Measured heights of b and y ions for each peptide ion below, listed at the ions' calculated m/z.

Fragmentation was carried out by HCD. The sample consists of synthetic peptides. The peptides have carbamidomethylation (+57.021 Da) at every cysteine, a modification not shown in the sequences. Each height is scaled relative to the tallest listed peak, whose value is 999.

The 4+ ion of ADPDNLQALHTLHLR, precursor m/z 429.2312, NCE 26
175.119	60	y1
187.071	320	b2
213.135	20	y3++
259.489	10	y6+++
288.203	50	y2
297.184	20	y7+++
320.200	20	y5++
320.863	20	y8+++
388.730	290	y6++
425.262	90	y3
480.791	430	y8++
509.951	999	y13+++
513.194	70	b5
538.346	100	y4
544.820	150	y9++
548.294	20	y14+++
601.362	110	y10++
626.278	20	b6
639.394	240	y5
658.383	220	y11++
715.897	350	y12++
776.453	150	y6
889.537	30	y7
960.574	40	y8
1088.632	20	y9

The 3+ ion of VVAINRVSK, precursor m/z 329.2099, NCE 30
147.113	240	y1
199.144	130	b2
234.145	160	y2
270.181	10	b3
302.182	30	y5++
333.213	40	y3
358.724	250	y6++
394.243	500	y7++
443.777	80	y8++
489.314	80	y4
603.357	999	y5
653.409	20	b6
716.441	420	y6
787.478	330	y7

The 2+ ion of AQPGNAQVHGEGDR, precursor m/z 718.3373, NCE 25
175.119	10	y1
200.103	80	b2
468.220	10	b5
533.231	30	y5
618.789	999	y12++
670.290	40	y6
766.384	20	b8
769.359	10	y7
897.417	20	y8
903.443	20	b9
968.454	20	y9
1236.572	150	y12
1261.556	10	b13

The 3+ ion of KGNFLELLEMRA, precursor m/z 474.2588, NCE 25
246.156	40	y2
253.623	20	y4++
280.663	50	b5++
300.167	10	b3
310.165	230	y5++
345.184	100	b6++
366.707	100	y6++
377.197	350	y3
401.727	70	b7++
431.229	10	y7++
447.235	240	b4
458.269	20	b8++
506.239	999	y4
560.319	160	b5
619.323	500	y5
689.362	549	b6
732.407	150	y6
802.446	410	b7
861.450	70	y7
915.530	30	b8

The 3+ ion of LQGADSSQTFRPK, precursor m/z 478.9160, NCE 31
147.113	50	y1
242.150	280	b2
244.166	230	y2
299.171	30	b3
324.695	30	y5++
370.208	10	b4
388.724	30	y6++
400.267	130	y3
432.240	50	y7++
475.756	240	y8++
485.235	30	b5
533.270	200	y9++
547.335	250	y4
568.788	80	y10++
572.267	20	b6
597.299	999	y11++
644.818	40	b12++
648.383	480	y5
659.299	10	b7
661.328	160	y12++
776.441	180	y6
863.473	160	y7
1065.532	80	y9

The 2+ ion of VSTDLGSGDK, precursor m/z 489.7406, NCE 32
147.113	90	y1
187.108	350	b2
262.140	50	y2
319.161	140	y3
396.690	30	y8++
403.182	60	b4
406.193	160	y4
463.215	629	y5
516.266	10	b5
576.299	549	y6
691.326	420	y7
792.373	849	y8
879.405	999	y9

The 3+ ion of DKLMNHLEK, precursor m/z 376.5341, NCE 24
147.113	190	y1
244.129	140	b2
263.653	140	y4++
276.155	90	y2
320.674	70	y5++
357.213	90	b3
370.181	120	b6++
386.195	370	y6++
389.239	250	y3
426.723	60	b7++
442.737	999	y7++
488.254	50	b4
491.245	110	b8++
506.784	60	y8++
526.298	110	y4
602.297	30	b5
640.341	320	y5
739.356	130	b6
771.382	200	y6
884.466	10	y7